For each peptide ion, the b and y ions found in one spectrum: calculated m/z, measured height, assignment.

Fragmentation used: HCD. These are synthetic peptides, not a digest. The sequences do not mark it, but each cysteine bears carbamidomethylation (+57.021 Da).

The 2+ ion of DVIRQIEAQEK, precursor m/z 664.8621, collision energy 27
(147.113, 57%) [y1]
(215.103, 15%) [b2]
(276.155, 43%) [y2]
(404.214, 13%) [y3]
(427.740, 10%) [b7(2+)]
(463.259, 13%) [b8(2+)]
(475.251, 57%) [y4]
(484.288, 11%) [b4]
(557.814, 12%) [y9(2+)]
(591.809, 11%) [b10(2+)]
(604.294, 16%) [y5]
(607.349, 67%) [y10(2+)]
(717.378, 8%) [y6]
(725.430, 29%) [b6]
(854.473, 89%) [b7]
(925.510, 74%) [b8]
(1053.569, 100%) [b9]
(1182.611, 92%) [b10]

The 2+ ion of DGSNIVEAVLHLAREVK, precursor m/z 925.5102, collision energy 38
(147.113, 11%) [y1]
(173.056, 24%) [b2]
(246.181, 7%) [y2]
(260.088, 29%) [b3]
(374.131, 83%) [b4]
(375.224, 2%) [y3]
(483.298, 2%) [y8(2+)]
(487.215, 72%) [b5]
(531.325, 16%) [y4]
(568.351, 5%) [y10(2+)]
(586.283, 14%) [b6]
(602.362, 33%) [y5]
(632.872, 8%) [y11(2+)]
(682.406, 7%) [y12(2+)]
(715.326, 7%) [b7]
(715.446, 38%) [y6]
(738.402, 2%) [b14(2+)]
(738.948, 2%) [y13(2+)]
(786.363, 15%) [b8]
(795.970, 2%) [y14(2+)]
(802.923, 2%) [b15(2+)]
(852.505, 78%) [y7]
(885.431, 8%) [b9]
(965.589, 80%) [y8]
(1064.657, 48%) [y9]
(1135.695, 66%) [y10]
(1264.737, 100%) [y11]
(1363.806, 84%) [y12]
(1476.890, 10%) [y13]

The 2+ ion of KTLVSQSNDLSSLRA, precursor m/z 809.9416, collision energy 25
(230.150, 14%) [b2]
(246.156, 9%) [y2]
(343.234, 15%) [b3]
(359.240, 5%) [y3]
(442.302, 45%) [b4]
(446.272, 11%) [y4]
(529.334, 12%) [b5]
(533.304, 18%) [y5]
(589.294, 4%) [y11(2+)]
(638.828, 2%) [y12(2+)]
(646.388, 39%) [y6]
(657.393, 12%) [b6]
(695.370, 6%) [y13(2+)]
(744.425, 5%) [b7]
(745.894, 10%) [y14(2+)]
(761.415, 9%) [y7]
(765.418, 20%) [b14(2+)]
(858.468, 5%) [b8]
(875.458, 16%) [y8]
(962.490, 43%) [y9]
(973.495, 20%) [b9]
(1086.579, 6%) [b10]
(1090.549, 24%) [y10]
(1173.611, 3%) [b11]
(1177.581, 100%) [y11]
(1276.649, 28%) [y12]
(1373.727, 2%) [b13]
(1389.733, 14%) [y13]
(1490.781, 8%) [y14]

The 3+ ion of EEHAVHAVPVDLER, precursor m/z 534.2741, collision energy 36
(175.119, 16%) [y1]
(259.092, 1%) [b2]
(304.162, 2%) [y2]
(352.162, 56%) [b6(2+)]
(364.701, 26%) [y6(2+)]
(387.680, 29%) [b7(2+)]
(396.151, 5%) [b3]
(417.246, 29%) [y3]
(437.214, 3%) [b8(2+)]
(467.188, 10%) [b4]
(485.741, 1%) [b9(2+)]
(518.283, 1%) [y9(2+)]
(532.273, 31%) [y4]
(566.257, 13%) [b5]
(567.817, 1%) [y10(2+)]
(592.788, 1%) [b11(2+)]
(603.336, 1%) [y11(2+)]
(631.341, 21%) [y5]
(671.865, 1%) [y12(2+)]
(703.316, 12%) [b6]
(728.394, 100%) [y6]
(774.353, 11%) [b7]
(827.462, 6%) [y7]
(873.421, 3%) [b8]
(898.499, 4%) [y8]
(1035.558, 1%) [y9]
(1134.627, 1%) [y10]
(1205.664, 1%) [y11]

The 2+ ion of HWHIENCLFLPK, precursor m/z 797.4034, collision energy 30
(147.113, 13%) [y1]
(244.166, 100%) [y2]
(324.146, 64%) [b2]
(357.250, 10%) [y3]
(461.204, 4%) [b3]
(489.206, 32%) [b7(2+)]
(504.318, 3%) [y4]
(545.748, 22%) [b8(2+)]
(574.288, 3%) [b4]
(619.282, 15%) [b9(2+)]
(635.834, 13%) [y10(2+)]
(703.331, 4%) [b5]
(728.874, 16%) [y11(2+)]
(977.405, 5%) [b7]
(1020.518, 16%) [y8]
(1090.489, 17%) [b8]
(1133.602, 13%) [y9]
(1237.557, 22%) [b9]
(1270.661, 41%) [y10]
(1350.641, 21%) [b10]

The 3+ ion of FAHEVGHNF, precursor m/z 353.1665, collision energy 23
(166.086, 11%) [y1]
(178.589, 2%) [b3(2+)]
(219.113, 1%) [b2]
(243.111, 3%) [b4(2+)]
(280.129, 6%) [y2]
(356.172, 8%) [b3]
(389.685, 14%) [b7(2+)]
(420.193, 11%) [y7(2+)]
(446.707, 16%) [b8(2+)]
(455.712, 100%) [y8(2+)]
(474.210, 12%) [y4]
(485.214, 4%) [b4]
(573.278, 5%) [y5]
(641.304, 3%) [b6]
(702.321, 9%) [y6]
(778.363, 1%) [b7]

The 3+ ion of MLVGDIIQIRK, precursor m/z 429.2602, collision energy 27
(147.113, 2%) [y1]
(245.132, 20%) [b2]
(272.682, 1%) [y4(2+)]
(303.214, 5%) [y2]
(329.224, 4%) [y5(2+)]
(344.200, 2%) [b3]
(385.766, 11%) [y6(2+)]
(401.222, 1%) [b4]
(416.298, 8%) [y3]
(443.279, 8%) [y7(2+)]
(471.790, 45%) [y8(2+)]
(516.249, 2%) [b5]
(521.324, 100%) [y9(2+)]
(544.357, 30%) [y4]
(577.866, 34%) [y10(2+)]
(629.333, 1%) [b6]
(657.441, 25%) [y5]
(770.525, 7%) [y6]
(885.552, 4%) [y7]
(942.573, 20%) [y8]
(1041.641, 1%) [y9]

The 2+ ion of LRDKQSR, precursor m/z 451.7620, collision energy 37
(175.119, 100%) [y1]
(262.151, 11%) [y2]
(270.192, 22%) [b2]
(385.219, 13%) [b3]
(390.210, 6%) [y3]
(513.314, 13%) [b4]
(518.305, 72%) [y4]
(633.331, 64%) [y5]
(728.405, 8%) [b6]

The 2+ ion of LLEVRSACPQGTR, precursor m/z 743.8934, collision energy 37
(175.119, 50%) [y1]
(227.175, 41%) [b2]
(333.188, 16%) [y3]
(356.218, 20%) [b3]
(558.299, 29%) [y5]
(566.288, 100%) [y10(2+)]
(789.367, 17%) [y7]
(876.399, 49%) [y8]
(929.487, 31%) [b8]